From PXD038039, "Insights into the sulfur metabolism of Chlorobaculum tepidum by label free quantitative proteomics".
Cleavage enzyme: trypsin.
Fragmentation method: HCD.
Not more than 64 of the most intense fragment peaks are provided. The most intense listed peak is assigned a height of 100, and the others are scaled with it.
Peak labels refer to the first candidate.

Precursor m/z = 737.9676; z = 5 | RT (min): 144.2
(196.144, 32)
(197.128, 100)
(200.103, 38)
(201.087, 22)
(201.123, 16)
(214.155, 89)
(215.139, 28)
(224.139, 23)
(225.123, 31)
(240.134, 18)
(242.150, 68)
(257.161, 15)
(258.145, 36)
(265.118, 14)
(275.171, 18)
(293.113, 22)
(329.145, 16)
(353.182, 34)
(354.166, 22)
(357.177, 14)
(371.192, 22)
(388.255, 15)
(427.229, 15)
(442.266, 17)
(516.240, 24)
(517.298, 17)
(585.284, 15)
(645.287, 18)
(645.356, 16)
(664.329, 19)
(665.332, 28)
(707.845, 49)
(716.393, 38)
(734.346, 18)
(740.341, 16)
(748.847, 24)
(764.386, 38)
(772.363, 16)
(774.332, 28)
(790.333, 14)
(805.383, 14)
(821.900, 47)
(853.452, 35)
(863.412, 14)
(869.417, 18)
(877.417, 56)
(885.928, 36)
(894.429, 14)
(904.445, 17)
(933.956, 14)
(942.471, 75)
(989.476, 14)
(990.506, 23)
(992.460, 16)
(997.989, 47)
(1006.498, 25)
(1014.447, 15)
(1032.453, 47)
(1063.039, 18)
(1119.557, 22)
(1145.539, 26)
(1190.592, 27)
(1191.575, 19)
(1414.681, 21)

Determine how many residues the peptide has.
31 residues in total.

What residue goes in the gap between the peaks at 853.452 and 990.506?
It works out to 137.054, which fits histidine (H) (residue mass 137.059).

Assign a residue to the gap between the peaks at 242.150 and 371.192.
The two peaks differ by 129.042; this matches glutamate (E), residue mass 129.043.

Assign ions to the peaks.
275.17 y2 +QK
388.26 y3 +L
517.30 y4 +E
645.36 y5 +Q
716.39 y6 +A
853.45 y7 +H
427.23 y7++
990.51 y8 +H
1119.56 y9 +E
1190.59 y10 +A
664.33 y11++ +H
1414.68 y12 +S
707.85 y12++
764.39 y13++ +I
821.90 y14++ +D
885.93 y15++ +Q
942.47 y16++ +L
1006.50 y17++ +Q
1063.04 y18++ +I
242.15 b2 +QI
371.19 b3 +E
257.16 y2-H2O
258.15 y2-NH3
877.42 y15-NH3++
933.96 y16-NH3++
997.99 y17-NH3++
224.14 b2-H2O
225.12 b2-NH3
353.18 b3-H2O
354.17 b3-NH3
516.24 b4-H2O
645.29 b5-H2O
774.33 b6-H2O
1032.45 b8-NH3
1145.54 b9-NH3
772.36 b13-H2O++
214.16 a2
200.10 int. AQ
201.09 int. AE
201.12 int. IS
265.12 int. EY-CO
293.11 int. EY
329.15 int. QAE
357.18 int. LQD
442.27 int. KEIA

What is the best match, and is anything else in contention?
* QIEYEEKEIAQAEIQLQDISHAEHHAQELQK (confidence 0.99)

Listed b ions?
b2 and b3.

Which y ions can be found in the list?
y2, y3, y4, y5, y6, y7, y8, y9, y10, y11, y12, y13, y14, y15, y16, y17 and y18.